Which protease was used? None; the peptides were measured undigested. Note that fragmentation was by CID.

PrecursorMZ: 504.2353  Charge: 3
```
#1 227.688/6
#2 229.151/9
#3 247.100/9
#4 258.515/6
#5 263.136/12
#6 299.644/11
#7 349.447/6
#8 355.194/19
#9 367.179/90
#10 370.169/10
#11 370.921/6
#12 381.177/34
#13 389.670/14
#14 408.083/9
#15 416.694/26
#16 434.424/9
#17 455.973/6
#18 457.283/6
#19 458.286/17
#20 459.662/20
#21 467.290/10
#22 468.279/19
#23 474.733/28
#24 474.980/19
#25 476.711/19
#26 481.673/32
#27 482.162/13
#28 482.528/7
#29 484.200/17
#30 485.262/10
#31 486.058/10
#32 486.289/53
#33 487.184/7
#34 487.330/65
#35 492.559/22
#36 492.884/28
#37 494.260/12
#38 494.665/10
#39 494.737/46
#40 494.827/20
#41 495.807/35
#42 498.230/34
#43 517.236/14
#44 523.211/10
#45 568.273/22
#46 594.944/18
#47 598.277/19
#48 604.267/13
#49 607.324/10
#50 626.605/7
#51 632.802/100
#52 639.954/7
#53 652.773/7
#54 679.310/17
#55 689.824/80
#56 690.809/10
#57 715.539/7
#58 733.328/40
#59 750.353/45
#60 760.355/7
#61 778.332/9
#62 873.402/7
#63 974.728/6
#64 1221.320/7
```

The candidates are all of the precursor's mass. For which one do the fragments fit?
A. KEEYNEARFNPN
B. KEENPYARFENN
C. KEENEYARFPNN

(B)
Matching the b and y ions to the spectrum gives 1 for A, 12 for B and 3 for C.

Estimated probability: 99%
Annotated peaks:
y2 +NN 247.100
y4 +FE 523.211
y5 +R 679.310
y6 +A 750.353
b5 598.277
b5^2+ 299.644
b6^2+ +Y 381.177
b7^2+ +A 416.694
b8^2+ +R 494.737
b9^2+ +F 568.273
b10^2+ +E 632.802
b11^2+ +N 689.824
y6-NH3 733.328
b4-NH3 484.200
precursor-H2O^3+ 498.230